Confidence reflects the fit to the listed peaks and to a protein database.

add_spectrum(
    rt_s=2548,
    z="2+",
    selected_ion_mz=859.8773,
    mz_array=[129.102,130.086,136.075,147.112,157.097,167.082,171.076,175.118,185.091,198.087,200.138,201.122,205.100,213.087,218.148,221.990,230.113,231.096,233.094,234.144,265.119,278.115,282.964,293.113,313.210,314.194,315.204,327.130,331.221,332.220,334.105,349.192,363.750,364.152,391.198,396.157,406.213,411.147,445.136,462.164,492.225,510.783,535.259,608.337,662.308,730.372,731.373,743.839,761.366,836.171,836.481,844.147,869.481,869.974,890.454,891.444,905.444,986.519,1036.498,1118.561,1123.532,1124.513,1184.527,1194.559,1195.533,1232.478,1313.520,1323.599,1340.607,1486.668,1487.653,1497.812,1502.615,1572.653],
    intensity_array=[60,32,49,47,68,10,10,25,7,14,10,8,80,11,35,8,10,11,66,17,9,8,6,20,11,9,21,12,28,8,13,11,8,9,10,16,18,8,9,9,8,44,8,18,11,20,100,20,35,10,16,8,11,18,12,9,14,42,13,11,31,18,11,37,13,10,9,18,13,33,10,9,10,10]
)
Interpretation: TMYEASMVRDEGMAK
Estimated confidence: high
Modified residues: none; Formula: C70H115N19O25S3; Error: -4.3 ppm; Share of listed intensity explained: 44%; Bonds covered: 11 of 14; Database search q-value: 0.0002; Taxon: Nitrospira moscoviensis
What each peak is:
ion	m/z
a2	205.100
b2	233.094
y1-H2O	129.102
immonium Y	136.075
y1	147.112
y11	1194.559
y2	218.148
y13	1486.668
y1-NH3	130.086
y10	1123.532
y13++	743.839
y4	406.213
y12	1323.599
b3	396.157
y8	905.444
y9	1036.498
y3	349.192
b10	1184.527
y12++	662.308
y2-H2O	200.138
b14	1572.653
internal-YEA	364.152
y2-NH3	201.122
y5	535.259

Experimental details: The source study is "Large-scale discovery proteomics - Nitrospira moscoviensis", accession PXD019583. Species sampled: Nitrospira moscoviensis. Sample conditions: run type: fraction series; strain: M-1; genome: NZ_CP011801.1; material: cells; medium: NOB mineral salts medium with nitrite; setting: membrane bioreactor, steady state; extract: soluble protein fraction, high pH reversed-phase fractionated; fraction: high pH fraction 3. Proteins were proteolysed with trypsin. Instrument of acquisition: Q Exactive.